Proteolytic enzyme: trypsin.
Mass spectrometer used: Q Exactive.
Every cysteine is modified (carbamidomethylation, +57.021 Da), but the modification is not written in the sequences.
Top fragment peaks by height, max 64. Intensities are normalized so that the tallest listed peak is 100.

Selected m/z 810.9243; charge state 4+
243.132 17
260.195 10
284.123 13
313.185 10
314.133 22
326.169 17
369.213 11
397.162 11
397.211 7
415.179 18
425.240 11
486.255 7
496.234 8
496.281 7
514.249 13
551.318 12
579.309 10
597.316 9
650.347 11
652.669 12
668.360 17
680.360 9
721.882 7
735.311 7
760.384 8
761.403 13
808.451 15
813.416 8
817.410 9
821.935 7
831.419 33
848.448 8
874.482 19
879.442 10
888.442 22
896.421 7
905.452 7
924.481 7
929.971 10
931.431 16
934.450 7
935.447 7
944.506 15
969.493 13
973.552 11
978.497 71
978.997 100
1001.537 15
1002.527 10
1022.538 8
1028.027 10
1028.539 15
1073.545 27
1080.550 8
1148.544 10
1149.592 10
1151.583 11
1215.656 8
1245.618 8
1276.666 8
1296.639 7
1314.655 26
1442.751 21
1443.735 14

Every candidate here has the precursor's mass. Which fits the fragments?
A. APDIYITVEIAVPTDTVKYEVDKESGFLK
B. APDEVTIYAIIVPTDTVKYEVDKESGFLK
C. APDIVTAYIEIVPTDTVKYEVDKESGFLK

C, APDIVTAYIEIVPTDTVKYEVDKESGFLK. The matched b and y ions number 18 for A, 17 for B and 23 for C.

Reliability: almost certain
Fragment annotation: 243.132 [IE internal], 260.195 [y2], 284.123 [b3], 314.133 [PTD internal], 326.169 [PDI internal], 369.213 [a4], 397.211 [b4], 415.179 [PTDT internal], 425.240 [PDIV internal], 496.281 [b5], 514.249 [PTDTV internal], 551.318 [y5], 579.309 [b6-H2O], 597.316 [b6], 650.347 [b7-H2O], 652.669 [y17^3], 668.360 [b7], 680.360 [y6], 721.882 [y12^2], 808.451 [y7], 813.416 [b8-H2O], 821.935 [y14^2], 831.419 [b8], 879.442 [y15^2], 929.971 [y16^2], 944.506 [b9], 969.493 [y17-H2O^2], 978.497 [y17^2], 978.997 [y17^2+i], 1022.538 [y9], 1028.027 [y18^2], 1073.545 [b10], 1151.583 [y10], 1296.639 [y11-H2O], 1314.655 [y11], 1442.751 [y12]